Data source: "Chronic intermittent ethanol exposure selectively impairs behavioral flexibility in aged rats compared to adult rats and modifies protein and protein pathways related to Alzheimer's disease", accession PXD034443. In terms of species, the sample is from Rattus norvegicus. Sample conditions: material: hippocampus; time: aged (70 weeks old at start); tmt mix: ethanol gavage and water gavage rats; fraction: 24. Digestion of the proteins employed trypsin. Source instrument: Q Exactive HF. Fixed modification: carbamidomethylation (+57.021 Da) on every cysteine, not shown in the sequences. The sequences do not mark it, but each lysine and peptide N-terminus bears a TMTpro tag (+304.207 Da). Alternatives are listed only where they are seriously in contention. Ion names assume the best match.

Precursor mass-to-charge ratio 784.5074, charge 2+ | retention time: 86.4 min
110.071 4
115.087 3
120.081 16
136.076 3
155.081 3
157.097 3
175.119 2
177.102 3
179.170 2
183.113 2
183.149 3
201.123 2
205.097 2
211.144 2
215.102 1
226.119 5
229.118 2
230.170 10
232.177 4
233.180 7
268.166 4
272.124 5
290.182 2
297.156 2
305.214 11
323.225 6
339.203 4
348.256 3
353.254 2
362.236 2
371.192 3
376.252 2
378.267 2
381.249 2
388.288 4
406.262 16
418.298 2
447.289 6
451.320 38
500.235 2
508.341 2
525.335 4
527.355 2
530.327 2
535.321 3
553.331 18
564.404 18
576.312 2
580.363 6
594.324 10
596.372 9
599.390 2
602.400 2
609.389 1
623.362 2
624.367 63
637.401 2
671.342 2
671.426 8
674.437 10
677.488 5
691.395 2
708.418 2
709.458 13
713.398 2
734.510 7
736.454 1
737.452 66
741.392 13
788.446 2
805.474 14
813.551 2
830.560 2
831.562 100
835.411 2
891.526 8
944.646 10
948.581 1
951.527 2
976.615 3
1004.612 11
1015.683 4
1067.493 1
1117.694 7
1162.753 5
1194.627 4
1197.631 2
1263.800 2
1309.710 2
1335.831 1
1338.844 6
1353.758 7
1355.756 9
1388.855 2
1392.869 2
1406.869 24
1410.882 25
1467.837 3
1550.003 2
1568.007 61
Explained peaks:
mz,ion
451.320,y(1) +K
564.404,y(2) +I
677.488,y(3) +I
734.510,y(4) +G
831.562,y(5) +P
944.646,y(6) +L
1015.683,y(7) +A
508.341,y(7)²⁺
1162.753,y(8) +F
406.262,b(1) +T
553.331,b(2) +F
624.367,b(3) +A
737.452,b(4) +L
891.526,b(6) +PG
1004.612,b(7) +I
1117.694,b(8) +I
535.321,b(2)-H2O
378.267,a(1)
525.335,a(2)
596.372,a(3)
709.458,a(4)
976.615,a(7)
1568.007,precursor
155.081,PG internal
183.149,LP-CO internal
211.144,LP internal
268.166,LPG internal
339.203,ALPG internal
381.249,LPGI internal
120.081,imm(F)
305.214,tag ion
Best candidate: TFALPGIIK [0.99]
Monoisotopic mass: 1566.9994 Da
Share of listed intensity explained: 65%
Bond coverage: 8 of 8
Source protein: F-BAR domain only protein 2 (Fcho2, D3ZYR1)
Residues: 289-297
Observed mass: 1567.000 Da
Residues the ladder does not order: none